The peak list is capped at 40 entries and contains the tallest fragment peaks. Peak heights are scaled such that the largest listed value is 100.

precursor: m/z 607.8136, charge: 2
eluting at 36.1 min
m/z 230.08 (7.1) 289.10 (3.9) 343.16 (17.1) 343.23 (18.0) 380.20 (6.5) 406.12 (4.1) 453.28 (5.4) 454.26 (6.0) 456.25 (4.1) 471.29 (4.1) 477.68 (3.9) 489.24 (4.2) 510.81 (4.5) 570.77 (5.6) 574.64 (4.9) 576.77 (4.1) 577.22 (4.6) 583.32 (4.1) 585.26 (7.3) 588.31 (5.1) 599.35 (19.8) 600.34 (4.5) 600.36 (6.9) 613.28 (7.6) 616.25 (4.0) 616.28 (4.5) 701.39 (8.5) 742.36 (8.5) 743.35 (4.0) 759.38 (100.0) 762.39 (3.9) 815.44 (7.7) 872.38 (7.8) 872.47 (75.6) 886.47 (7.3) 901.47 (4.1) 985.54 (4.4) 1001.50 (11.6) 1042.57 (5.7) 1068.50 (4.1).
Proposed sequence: DGGLIC[+57.0215]QQPVK (99%)
Calculated mass: 1213.6125 Da
Mass error: +0.1 ppm
Bond coverage: 8 of 10
Observed mass: 1213.613 Da
Assigned peaks: 759.38 [y6]; 872.47 [y7]; 599.35 [y5]; 343.23 [y3]; 343.16 [b4]; 742.36 [y6-17]; 872.38 [b8]; 230.08 [b3]; 380.20 [y6^2+]; 454.26 [y4-17]; 1042.57 [y9]; 453.28 [y4-18]; 616.28 [b6]; 985.54 [y8]; 471.29 [y4]; 456.25 [b5]; 1068.50 [b10]

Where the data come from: The sample derives from Adineta vaga. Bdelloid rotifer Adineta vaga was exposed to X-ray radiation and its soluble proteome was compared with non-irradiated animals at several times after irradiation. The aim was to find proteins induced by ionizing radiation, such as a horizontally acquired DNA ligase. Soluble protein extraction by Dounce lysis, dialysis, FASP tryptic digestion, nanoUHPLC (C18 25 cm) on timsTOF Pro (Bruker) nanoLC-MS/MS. Sample details: material: whole animal soluble protein extract. The proteins were cleaved with trypsin. Data were collected on timsTOF Pro.